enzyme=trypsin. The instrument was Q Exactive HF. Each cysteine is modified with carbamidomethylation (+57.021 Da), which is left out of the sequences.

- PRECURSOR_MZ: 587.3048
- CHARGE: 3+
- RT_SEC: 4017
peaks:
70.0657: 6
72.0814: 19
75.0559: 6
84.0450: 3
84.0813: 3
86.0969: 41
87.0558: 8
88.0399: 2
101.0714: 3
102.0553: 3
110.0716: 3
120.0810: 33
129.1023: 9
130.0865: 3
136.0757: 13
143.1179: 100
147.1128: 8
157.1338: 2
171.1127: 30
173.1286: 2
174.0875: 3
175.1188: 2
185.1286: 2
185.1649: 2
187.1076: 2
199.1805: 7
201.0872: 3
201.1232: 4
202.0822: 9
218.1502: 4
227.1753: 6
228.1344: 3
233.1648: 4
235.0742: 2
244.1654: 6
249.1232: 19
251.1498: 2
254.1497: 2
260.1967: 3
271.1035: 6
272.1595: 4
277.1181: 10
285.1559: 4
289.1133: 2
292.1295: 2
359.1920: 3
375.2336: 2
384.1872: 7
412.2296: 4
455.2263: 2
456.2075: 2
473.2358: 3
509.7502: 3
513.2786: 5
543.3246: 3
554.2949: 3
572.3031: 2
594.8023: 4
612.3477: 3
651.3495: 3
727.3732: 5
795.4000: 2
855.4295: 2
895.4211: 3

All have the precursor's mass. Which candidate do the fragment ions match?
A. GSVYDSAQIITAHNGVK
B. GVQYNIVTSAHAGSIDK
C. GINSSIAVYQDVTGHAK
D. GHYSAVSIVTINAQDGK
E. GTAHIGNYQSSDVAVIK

Pick C, GINSSIAVYQDVTGHAK. Matched b and y ion counts: 2 for A, 3 for B, 14 for C, 1 for D and 2 for E.

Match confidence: secure
Explained peaks: 147.1128 (y1), 218.1502 (y2), 412.2296 (y4), 513.2786 (y5), 612.3477 (y6), 727.3732 (y7), 855.4295 (y8), 509.7502 (y9++), 594.8023 (y11++), 651.3495 (y12++), 795.4000 (y15++), 171.1127 (b2), 285.1559 (b3), 572.3031 (b6), 129.1023 (y1-H2O), 130.0865 (y1-NH3), 201.1232 (y2-NH3), 554.2949 (b6-H2O), 143.1179 (a2), 157.1338 (IA-CO internal), 174.0875 (NS-CO internal), 185.1286 (IA internal), 202.0822 (NS internal), 228.1344 (IN internal), 254.1497 (SIA-H2O internal), 271.1035 (NSS-H2O internal), 272.1595 (SIA internal), 289.1133 (NSS internal), 292.1295 (YQ internal), 359.1920 (SSIA internal), 72.0814 (imm. V), 84.0450 (imm. Q-NH3), 84.0813 (imm. K-NH3), 86.0969 (imm. L/I), 87.0558 (imm. N), 88.0399 (imm. D), 101.0714 (imm. Q), 110.0716 (imm. H), 136.0757 (imm. Y)